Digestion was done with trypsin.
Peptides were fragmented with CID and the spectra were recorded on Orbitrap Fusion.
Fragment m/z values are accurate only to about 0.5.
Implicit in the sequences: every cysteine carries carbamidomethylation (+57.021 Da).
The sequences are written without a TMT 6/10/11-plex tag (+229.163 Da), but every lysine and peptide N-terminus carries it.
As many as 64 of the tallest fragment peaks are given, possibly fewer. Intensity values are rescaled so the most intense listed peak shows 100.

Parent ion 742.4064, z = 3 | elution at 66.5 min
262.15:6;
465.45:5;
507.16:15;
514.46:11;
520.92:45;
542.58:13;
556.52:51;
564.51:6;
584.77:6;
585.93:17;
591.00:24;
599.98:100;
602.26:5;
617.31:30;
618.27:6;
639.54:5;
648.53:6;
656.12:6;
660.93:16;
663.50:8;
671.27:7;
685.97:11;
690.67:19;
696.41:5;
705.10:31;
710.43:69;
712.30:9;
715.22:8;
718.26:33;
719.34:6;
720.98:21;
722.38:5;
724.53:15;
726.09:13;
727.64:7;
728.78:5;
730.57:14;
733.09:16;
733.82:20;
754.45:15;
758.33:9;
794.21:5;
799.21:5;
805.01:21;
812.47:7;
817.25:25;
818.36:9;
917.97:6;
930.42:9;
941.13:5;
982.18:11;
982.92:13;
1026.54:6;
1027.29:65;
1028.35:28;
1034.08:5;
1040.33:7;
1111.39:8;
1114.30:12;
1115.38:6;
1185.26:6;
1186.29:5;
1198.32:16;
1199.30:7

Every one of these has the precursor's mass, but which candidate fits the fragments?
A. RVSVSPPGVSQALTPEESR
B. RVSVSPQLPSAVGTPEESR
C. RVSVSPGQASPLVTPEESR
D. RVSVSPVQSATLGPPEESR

Pick C, RVSVSPGQASPLVTPEESR.

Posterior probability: 99%
Ion assignments: 262.15 (y2), 514.46 (y9(2+)), 520.92 (b8(2+)), 556.52 (b9(2+)), 599.98 (b10(2+)), 617.31 (y5), 618.27 (y5+i), 671.27 (b4), 685.97 (y13(2+)), 705.10 (b12(2+)), 718.26 (y6), 719.34 (y6+i), 754.45 (b13(2+)), 758.33 (b5), 799.21 (y7-H2O), 805.01 (b14(2+)), 817.25 (y7), 818.36 (y7+i), 917.97 (b16(2+)), 930.42 (y8), 982.92 (b17(2+)), 1027.29 (y9), 1028.35 (y9+i), 1040.33 (b8), 1111.39 (b9), 1114.30 (y10), 1115.38 (y10+i)